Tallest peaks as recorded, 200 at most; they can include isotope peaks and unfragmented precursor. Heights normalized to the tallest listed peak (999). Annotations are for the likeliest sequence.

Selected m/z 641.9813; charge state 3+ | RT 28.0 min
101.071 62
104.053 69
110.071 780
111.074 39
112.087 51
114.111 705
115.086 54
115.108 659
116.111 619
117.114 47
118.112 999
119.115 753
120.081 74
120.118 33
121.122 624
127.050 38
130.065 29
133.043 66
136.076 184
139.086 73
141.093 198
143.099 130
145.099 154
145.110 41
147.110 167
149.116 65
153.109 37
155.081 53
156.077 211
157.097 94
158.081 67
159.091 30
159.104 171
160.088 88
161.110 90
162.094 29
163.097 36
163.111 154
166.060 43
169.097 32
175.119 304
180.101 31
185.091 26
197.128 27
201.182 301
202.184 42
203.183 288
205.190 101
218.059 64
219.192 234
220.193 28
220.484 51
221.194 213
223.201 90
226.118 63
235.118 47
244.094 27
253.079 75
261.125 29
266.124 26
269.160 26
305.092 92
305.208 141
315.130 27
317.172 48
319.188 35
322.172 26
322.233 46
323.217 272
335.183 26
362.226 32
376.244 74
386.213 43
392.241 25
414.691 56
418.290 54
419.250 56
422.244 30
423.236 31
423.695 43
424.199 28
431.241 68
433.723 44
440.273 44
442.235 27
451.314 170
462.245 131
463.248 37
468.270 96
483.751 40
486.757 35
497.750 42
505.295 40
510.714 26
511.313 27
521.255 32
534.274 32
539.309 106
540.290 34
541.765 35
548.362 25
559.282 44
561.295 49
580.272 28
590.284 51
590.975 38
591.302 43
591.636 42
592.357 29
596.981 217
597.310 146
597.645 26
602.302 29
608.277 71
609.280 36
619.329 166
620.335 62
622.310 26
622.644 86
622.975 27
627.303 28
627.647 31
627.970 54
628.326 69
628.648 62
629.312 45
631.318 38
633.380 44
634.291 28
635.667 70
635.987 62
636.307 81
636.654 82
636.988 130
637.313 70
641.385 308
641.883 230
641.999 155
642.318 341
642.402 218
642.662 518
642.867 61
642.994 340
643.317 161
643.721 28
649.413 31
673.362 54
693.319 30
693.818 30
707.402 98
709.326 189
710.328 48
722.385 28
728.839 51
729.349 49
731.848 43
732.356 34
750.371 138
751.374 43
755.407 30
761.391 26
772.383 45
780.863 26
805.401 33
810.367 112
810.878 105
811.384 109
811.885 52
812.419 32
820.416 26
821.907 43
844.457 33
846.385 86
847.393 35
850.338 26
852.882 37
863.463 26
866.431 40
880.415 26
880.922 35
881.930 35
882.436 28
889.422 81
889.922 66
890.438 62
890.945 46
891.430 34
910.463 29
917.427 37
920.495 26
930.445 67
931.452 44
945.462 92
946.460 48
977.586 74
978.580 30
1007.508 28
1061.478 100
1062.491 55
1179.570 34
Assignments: 104.05 immonium M | 110.07 immonium H | 111.07 immonium H iso1 | 112.09 immonium R-NH3 | 114.11 tag reporter | 115.11 tag reporter | 116.11 tag reporter | 117.11 tag reporter | 118.11 tag reporter | 119.12 tag reporter | 120.12 tag reporter | 121.12 tag reporter | 133.04 immonium C(cam) | 175.12 y1 | 261.13 y4^2+ | 376.24 b1 | 414.69 y7-H2O^2+ | 423.70 y7^2+ | 424.20 y7^2+ iso1 | 505.30 b2 | 521.26 y4 | 602.30 b3-NH3 | 608.28 y5 | 609.28 y5 iso1 | 619.33 b3 | 620.34 b3 iso1 | 635.99 p-H2O^3+ | 636.31 p-NH3^3+ | 709.33 y6 | 710.33 y6 iso1 | 750.37 b4 | 751.37 b4 iso1 | 846.39 y7 | 847.39 y7 iso1 | 863.46 b5 | 917.43 y8 | 1007.51 b7 | 1061.48 y10
Peptide: (+304.21)-AENMLGSAHTSSC(+57.02)VR
Posterior probability: 99%
Modifications: an iTRAQ 8-plex tag on the N-terminus and carbamidomethylation on C13
Mass error: -1.3 ppm
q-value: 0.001
Observed mass: 1922.922 Da
Order not fixed by the main ion series: G6-S7, S12-V14

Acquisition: The sample derives from Penaeus vannamei. Sample conditions: material: hepatopancreas; treatment: white spot syndrome virus infection; time: 12 h post infection. The sample was digested using trypsin. Spectra from Q Exactive HF.